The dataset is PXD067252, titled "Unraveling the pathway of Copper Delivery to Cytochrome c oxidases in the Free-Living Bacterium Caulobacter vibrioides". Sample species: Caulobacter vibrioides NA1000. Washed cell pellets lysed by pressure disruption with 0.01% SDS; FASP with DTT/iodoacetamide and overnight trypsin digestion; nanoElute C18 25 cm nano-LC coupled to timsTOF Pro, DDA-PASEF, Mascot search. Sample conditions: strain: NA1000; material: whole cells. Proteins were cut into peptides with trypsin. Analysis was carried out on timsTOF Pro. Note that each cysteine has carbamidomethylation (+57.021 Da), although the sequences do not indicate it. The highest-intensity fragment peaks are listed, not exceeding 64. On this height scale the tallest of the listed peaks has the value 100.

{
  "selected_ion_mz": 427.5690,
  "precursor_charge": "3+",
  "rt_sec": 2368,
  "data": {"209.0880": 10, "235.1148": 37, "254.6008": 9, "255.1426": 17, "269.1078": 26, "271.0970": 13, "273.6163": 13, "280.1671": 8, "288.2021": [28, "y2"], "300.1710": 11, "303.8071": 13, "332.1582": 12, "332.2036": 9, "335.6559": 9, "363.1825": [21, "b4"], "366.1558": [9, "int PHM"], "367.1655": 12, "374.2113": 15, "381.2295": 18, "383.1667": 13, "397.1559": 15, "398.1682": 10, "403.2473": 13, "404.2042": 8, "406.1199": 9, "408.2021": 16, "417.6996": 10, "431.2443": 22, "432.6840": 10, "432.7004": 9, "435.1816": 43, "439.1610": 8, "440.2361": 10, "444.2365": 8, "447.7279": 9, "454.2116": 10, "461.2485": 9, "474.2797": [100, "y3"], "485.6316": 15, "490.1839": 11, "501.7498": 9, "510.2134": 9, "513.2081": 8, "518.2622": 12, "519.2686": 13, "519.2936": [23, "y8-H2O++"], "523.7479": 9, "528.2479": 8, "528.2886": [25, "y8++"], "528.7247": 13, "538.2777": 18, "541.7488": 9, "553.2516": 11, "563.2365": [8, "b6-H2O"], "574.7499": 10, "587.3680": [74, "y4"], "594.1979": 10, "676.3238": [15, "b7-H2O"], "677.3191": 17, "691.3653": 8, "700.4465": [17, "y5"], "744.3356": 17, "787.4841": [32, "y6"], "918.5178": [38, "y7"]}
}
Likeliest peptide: GAPHMSILWLR - almost certain
Modified residues: none; Elemental formula: C59H93N17O13S; Error: -0.6 ppm; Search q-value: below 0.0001; From protein: PAS-family motility and cell cycle regulatory protein MopJ (mopJ, A0A0H3C6X2); Location: 122-132